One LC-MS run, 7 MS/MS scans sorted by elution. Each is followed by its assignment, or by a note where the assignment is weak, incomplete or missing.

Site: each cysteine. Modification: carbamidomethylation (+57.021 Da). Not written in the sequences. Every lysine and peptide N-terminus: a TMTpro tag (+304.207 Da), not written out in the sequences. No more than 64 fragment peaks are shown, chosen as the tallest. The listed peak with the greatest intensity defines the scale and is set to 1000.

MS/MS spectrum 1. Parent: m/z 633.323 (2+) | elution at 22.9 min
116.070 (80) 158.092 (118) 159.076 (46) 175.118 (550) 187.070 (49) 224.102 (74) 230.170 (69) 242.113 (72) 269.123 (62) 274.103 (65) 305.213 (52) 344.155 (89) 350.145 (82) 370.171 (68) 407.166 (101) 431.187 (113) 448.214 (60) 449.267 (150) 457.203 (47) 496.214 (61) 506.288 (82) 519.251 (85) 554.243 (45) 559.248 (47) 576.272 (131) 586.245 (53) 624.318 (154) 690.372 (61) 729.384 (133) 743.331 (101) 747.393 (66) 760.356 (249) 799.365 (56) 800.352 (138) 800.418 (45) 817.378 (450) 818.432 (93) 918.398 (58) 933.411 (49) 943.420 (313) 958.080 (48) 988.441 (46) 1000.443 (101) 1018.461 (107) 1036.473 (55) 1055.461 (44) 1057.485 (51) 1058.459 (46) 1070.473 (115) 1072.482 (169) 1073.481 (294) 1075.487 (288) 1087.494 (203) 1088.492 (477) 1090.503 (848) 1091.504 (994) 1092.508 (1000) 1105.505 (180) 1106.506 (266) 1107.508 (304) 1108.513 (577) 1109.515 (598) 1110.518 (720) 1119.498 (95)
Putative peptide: no reliable match

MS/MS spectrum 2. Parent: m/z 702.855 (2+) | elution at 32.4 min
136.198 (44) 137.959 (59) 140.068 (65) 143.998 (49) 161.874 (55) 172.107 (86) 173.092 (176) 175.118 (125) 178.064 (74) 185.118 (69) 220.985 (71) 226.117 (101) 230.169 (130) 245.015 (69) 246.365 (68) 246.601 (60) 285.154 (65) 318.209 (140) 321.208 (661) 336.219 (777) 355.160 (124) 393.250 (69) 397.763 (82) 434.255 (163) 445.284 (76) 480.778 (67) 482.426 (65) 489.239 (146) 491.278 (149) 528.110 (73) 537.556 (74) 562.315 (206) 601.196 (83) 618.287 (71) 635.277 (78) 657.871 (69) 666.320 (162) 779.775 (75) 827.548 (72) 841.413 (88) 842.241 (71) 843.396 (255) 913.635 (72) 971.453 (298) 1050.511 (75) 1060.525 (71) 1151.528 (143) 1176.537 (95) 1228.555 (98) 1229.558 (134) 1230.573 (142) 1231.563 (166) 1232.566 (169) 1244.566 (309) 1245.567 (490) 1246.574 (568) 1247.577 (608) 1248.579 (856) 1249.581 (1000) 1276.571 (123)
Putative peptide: EGAPGAEGSP[Oxidation]GR (prob. 70%); or another sequence or form (prob. 30%)
Assignments:
* 175.118 = y1
* 434.255 = b1
* 489.239 = y5
* 491.278 = b2
* 562.315 = b3
* 618.287 = y6
* 843.396 = y9
* 971.453 = y11
* 1060.525 = b9

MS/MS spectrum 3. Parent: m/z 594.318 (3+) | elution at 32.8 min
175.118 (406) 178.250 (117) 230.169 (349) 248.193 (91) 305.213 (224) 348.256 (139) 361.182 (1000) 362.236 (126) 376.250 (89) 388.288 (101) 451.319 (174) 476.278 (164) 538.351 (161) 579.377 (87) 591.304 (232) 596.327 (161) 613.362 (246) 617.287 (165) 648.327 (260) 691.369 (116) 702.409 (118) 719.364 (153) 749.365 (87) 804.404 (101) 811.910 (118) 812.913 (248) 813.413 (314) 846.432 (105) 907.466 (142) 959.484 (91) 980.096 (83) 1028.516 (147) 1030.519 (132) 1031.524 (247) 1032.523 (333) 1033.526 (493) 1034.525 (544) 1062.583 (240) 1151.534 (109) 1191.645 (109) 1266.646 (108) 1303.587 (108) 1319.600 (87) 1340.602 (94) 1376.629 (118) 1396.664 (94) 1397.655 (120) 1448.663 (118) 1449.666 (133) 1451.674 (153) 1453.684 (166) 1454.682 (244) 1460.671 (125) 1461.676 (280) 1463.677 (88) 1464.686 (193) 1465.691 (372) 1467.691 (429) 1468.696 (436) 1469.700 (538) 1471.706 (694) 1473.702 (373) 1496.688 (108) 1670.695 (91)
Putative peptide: GNDGAPGKN[Deamidated]GER (prob. 90%)
Calculated monoisotopic mass: 1779.9361 Da
Assignments:
* 175.118 = y1
* 305.213 = whole tag
* 361.182 = y3
* 362.236 = b1
* 476.278 = b2
* 591.304 = b3
* 648.327 = b4
* 691.369 = a5
* 719.364 = b5
* 1062.583 = y7

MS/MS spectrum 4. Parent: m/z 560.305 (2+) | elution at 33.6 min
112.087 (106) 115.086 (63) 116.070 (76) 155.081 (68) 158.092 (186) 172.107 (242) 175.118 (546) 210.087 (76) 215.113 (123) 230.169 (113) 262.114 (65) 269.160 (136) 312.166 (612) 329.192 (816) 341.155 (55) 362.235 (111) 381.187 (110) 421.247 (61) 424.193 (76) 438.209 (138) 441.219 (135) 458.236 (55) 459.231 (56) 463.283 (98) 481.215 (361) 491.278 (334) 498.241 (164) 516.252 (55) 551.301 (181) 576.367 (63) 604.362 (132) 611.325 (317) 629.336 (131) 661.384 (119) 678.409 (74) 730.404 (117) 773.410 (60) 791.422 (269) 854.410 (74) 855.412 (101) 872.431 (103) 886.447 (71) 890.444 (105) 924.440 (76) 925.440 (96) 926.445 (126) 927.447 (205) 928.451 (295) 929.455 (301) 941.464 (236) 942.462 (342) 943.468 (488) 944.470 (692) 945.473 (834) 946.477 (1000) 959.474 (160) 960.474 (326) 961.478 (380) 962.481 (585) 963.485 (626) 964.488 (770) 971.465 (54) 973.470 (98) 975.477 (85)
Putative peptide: no confident match

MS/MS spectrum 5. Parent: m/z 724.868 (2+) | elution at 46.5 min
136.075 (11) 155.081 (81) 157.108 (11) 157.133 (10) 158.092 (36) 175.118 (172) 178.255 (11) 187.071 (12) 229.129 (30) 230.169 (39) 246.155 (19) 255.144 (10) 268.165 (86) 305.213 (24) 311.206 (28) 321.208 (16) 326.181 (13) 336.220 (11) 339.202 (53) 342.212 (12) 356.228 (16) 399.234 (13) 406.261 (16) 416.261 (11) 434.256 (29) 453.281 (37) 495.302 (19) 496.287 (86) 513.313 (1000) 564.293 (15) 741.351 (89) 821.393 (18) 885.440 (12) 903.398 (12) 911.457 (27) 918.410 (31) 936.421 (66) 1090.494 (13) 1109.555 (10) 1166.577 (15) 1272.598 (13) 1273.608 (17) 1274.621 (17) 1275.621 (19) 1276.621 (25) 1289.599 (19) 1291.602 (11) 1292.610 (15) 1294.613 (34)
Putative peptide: no reliable match

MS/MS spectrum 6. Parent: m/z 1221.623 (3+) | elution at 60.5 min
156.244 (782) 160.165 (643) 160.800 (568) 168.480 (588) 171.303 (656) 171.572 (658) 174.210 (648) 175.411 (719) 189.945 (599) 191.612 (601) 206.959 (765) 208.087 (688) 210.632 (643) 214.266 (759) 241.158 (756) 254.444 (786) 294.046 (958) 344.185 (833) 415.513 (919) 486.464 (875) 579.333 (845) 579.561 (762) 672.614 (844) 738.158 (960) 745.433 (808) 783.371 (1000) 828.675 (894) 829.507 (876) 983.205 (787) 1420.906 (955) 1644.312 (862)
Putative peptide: MDKEETKDWILPSDYDHAEAEAR picked at isotope +1 (prob. 60%); or another sequence or form (prob. 40%)
Assignments:
* 783.371 = y7
* 1644.312 = b20 2+

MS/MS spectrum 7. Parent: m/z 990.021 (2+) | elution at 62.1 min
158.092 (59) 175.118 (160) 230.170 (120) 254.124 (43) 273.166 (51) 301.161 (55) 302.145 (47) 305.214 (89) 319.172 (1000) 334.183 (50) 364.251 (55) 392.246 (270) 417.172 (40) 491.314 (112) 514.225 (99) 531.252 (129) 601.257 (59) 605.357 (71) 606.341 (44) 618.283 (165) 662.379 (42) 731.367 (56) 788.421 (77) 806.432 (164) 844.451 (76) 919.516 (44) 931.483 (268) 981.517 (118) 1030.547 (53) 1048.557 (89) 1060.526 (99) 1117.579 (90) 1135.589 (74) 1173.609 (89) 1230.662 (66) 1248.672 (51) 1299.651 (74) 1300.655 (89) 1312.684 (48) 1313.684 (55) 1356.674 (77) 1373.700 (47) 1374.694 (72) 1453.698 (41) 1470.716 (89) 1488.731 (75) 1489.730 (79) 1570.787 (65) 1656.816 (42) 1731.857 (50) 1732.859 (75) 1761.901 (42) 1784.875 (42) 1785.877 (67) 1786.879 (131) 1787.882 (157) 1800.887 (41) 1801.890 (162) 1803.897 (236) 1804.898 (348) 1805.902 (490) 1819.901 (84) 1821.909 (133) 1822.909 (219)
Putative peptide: no reliable match

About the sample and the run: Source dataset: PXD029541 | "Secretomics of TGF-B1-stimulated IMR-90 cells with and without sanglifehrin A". Taxonomy: Homo sapiens. The study asks whether the natural product sanglifehrin A, which targets the collagen chaperone cyclophilin B, reduces collagen secretion by activated myofibroblasts. The secreted proteins of TGF-beta1-stimulated IMR-90 lung fibroblasts, with and without sanglifehrin A, were profiled by TMT-labelled quantitative proteomics. Each run holds a fraction of one multiplexed pool. Protein digestion was performed with trypsin.